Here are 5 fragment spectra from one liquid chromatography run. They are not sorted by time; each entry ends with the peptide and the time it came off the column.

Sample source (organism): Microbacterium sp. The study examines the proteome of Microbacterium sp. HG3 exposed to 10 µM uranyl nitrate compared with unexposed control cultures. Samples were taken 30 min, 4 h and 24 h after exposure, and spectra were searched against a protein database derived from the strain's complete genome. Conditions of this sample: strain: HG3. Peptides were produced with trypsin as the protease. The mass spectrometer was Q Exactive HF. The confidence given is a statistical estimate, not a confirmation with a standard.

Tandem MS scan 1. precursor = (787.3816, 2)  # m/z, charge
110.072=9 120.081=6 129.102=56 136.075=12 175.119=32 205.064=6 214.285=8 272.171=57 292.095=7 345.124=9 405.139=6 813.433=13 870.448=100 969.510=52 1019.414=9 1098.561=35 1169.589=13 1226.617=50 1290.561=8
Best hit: LSM(ox)GAEVGTYFQVR
Match probability: 90%
Annotation:
175.119: y1
813.433: y6
870.448: y7
969.510: y8
1098.561: y9
1169.589: y10
1226.617: y11
205.064: int. M(ox)G
292.095: int. SM(ox)G
120.081: immonium F
136.075: immonium Y
tR = 60.3 min

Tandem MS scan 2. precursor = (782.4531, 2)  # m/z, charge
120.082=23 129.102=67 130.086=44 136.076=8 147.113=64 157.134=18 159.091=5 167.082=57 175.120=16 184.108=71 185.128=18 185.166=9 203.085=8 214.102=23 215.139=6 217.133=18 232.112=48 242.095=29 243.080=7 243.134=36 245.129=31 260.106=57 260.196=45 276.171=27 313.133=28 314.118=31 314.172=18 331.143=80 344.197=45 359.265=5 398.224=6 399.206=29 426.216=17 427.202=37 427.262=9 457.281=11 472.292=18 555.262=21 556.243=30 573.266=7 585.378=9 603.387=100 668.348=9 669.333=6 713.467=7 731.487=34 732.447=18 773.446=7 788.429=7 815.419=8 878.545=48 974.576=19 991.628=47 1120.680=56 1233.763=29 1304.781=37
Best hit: QMALELFKPFVIK
Match probability: 99%
Annotation:
147.113: y1
260.196: y2
359.265: y3
603.387: y5
731.487: y6
878.545: y7
991.628: y8
1120.680: y9
1233.763: y10
1304.781: y11
260.106: b2
331.143: b3
573.266: b5
129.102: y1-H2O
130.086: y1-NH3
242.095: b2-H2O
243.080: b2-NH3
313.133: b3-H2O
314.118: b3-NH3
426.216: b4-H2O
427.202: b4-NH3
555.262: b5-H2O
556.243: b5-NH3
668.348: b6-H2O
669.333: b6-NH3
815.419: b7-H2O
232.112: a2
773.446: precursor-H2O(2+)
157.134: int. AL-CO
185.128: int. AL
203.085: int. MA
215.139: int. LE-CO
217.133: int. PF-CO
243.134: int. LE
245.129: int. PF
276.171: int. FK
314.172: int. ALE
344.197: int. PFV
457.281: int. PFVI
472.292: int. KPFV
120.082: immonium F
tR = 90.3 min

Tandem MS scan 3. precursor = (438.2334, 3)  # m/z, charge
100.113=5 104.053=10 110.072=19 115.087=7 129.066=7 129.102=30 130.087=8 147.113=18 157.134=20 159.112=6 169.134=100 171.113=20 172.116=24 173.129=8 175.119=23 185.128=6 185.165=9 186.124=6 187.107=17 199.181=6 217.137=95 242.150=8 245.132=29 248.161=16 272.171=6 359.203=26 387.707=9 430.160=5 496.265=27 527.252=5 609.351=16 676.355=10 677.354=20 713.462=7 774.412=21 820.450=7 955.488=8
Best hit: IMLAGAM(ox)IHSPR
Match probability: 99%
Annotation:
175.119: y1
272.171: y2
359.203: y3
496.265: y4
609.351: y5
955.488: y9
245.132: b2
217.137: a2
242.150: int. LAG
104.053: immonium M
110.072: immonium H
tR = 32.9 min

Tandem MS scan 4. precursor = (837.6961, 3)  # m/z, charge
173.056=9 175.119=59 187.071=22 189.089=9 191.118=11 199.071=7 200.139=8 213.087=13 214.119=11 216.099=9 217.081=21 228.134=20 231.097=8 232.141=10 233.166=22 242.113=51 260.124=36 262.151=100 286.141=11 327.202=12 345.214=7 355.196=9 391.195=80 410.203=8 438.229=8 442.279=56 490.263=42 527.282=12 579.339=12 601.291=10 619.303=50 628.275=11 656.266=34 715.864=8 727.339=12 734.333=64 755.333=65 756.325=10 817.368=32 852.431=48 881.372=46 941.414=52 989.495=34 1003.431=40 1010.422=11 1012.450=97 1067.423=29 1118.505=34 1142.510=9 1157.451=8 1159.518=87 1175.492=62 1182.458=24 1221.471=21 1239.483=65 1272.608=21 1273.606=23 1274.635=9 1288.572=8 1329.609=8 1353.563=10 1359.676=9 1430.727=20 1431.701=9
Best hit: DTSQSHVWAFLGDGEM(ox)DEVESR
Match probability: 99%
Annotation:
175.119: y1
262.151: y2
391.195: y3
490.263: y4
619.303: y5
734.333: y6
881.372: y7
1010.422: y8
1067.423: y9
1182.458: y10
1239.483: y11
217.081: b2
656.266: b6
755.333: b7
941.414: b8
1012.450: b9
1159.518: b10
1272.608: b11
1329.609: b12
601.291: y5-H2O
817.368: y7-CH4SO
1003.431: y9-CH4SO
1221.471: y11-H2O
1288.572: y12-CH4SO
199.071: b2-H2O
189.089: a2
727.339: a7
173.056: int. GD
187.071: int. GE
216.099: int. SQ
286.141: int. LGD
1273.606: b11 M+1
tR = 77.3 min

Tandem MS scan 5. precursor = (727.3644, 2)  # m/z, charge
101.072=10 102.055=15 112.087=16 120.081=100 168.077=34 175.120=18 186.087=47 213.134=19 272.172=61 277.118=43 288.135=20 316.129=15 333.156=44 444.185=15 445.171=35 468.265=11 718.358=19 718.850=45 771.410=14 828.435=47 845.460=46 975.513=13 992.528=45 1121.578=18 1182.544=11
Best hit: QGFEFGTTTGRPR
Match probability: 99%
Annotation:
175.120: y1
272.172: y2
845.460: y8
992.528: y9
1121.578: y10
186.087: b2
333.156: b3
1182.544: b11
468.265: y4-NH3
771.410: y7-NH3
828.435: y8-NH3
168.077: b2-H2O
316.129: b3-NH3
444.185: b4-H2O
445.171: b4-NH3
101.072: a1
718.358: precursor-H2O(2+)
718.850: precursor-NH3(2+)
277.118: int. FE
102.055: immonium E
112.087: immonium R-NH3
120.081: immonium F
tR = 28.4 min